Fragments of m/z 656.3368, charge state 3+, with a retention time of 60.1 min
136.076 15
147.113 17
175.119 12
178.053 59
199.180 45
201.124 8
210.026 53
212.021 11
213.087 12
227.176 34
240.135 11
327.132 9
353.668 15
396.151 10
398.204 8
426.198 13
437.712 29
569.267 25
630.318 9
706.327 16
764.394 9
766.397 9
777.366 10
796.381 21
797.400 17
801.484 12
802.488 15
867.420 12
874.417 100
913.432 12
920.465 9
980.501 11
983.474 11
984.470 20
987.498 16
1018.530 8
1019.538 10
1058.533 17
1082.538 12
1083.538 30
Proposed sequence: IPDNVDAALALPAHSYSGR (99%)
PTMs: none
Elemental formula: C86H135N25O28
Theoretical neutral mass: 1965.9908 Da
Intensity explained: 41%
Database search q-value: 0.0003
Protein: Vitronectin (VTN, P04004)
Residues: 250-268
Measured neutral mass: 1965.989 Da
Peptide ends: one end was not made by the enzyme
Order not shown by the fragments: I1-N4, V5-A8, S15-G18
Peak assignments:
136.076  imm. Y
175.119  y1
327.132  internal PDN
353.668  y6++
426.198  internal PDNV
437.712  y8++
569.267  y5
706.327  y6
764.394  y15++
777.366  y7
796.381  b8
874.417  y8
980.501  b10
987.498  y9
1058.533  y10

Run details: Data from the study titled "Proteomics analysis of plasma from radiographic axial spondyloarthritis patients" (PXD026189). The sample comes from Homo sapiens. Protein digestion was performed with trypsin. The instrument used was Q Exactive HF.